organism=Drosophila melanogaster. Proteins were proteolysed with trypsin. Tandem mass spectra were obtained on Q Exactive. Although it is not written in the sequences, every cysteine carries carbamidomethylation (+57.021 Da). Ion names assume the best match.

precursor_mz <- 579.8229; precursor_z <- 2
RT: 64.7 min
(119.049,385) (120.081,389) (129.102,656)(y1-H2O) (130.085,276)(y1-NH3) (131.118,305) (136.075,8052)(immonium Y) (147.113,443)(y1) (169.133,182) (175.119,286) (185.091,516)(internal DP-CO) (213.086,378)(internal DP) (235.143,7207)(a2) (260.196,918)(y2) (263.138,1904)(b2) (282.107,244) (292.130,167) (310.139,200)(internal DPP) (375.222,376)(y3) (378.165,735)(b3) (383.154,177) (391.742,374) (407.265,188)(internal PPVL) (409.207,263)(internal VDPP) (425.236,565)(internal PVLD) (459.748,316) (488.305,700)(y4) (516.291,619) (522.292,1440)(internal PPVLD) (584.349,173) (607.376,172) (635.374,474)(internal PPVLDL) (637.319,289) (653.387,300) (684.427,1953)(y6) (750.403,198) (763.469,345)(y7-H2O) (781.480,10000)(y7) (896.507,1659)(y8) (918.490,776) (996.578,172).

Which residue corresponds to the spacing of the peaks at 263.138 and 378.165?
Gap: 115.027 | Match: aspartate (D) | Residue mass: 115.027

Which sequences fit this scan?
YVDPPVLDLK
Certainty: confident

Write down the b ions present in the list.
b2 and b3.

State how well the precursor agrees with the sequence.
Calc. m/z 579.8239, error -1.7 ppm.

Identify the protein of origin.
Dynein axonemal heavy chain 2 (kl-2, Q5LJP0), residues 3852 to 3861; number of other genes with the same peptide: 1.